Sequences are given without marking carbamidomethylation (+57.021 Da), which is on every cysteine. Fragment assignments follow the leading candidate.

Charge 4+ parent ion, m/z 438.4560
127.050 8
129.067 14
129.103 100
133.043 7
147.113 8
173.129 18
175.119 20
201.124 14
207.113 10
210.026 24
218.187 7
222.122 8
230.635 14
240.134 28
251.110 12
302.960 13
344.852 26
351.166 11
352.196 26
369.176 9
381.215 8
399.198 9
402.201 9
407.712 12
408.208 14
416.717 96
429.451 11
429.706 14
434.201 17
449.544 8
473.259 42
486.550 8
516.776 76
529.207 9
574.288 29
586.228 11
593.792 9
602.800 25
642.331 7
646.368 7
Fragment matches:
  175.119 y1 +R
  230.635 y3^2 +RE
  352.196 y5^2 +KD
  416.717 y6^2 +E
  473.259 y7^2 +L
  516.776 y8^2 +S
  344.852 y8^3
  574.288 y9^2 +D
  602.800 y10^2 +G
  402.201 y10^3
  222.122 y3-17^2
  407.712 y6-18^2
  408.208 y6-17^2
  593.792 y10-18^2
  240.134 b2-18
  369.176 b3-18
  529.207 b4-18
  586.228 b5-18
  434.201 precursor-17^4
  173.129 internal-SL-28
  201.124 internal-SL
  133.043 imm C(cam)
Assignment: EKECGDSLEKDRER, high
Precursor mass error: -0.2 ppm
Backbone bonds with an ion: 8 of 13
Precursor neutral mass: 1749.795 Da
Residues whose order the peaks leave open: E1-C4, K10-D11, R12-E13

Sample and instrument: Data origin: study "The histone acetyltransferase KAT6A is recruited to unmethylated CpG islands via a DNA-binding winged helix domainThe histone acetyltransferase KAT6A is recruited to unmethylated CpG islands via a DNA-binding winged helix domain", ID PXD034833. Species of origin: Homo sapiens. Conditions of this sample: strain: HEK293; material: cells; extract: FLAG immunoprecipitation. Proteolytic enzyme: trypsin. How were the spectra acquired? On Q Exactive HF, using HCD.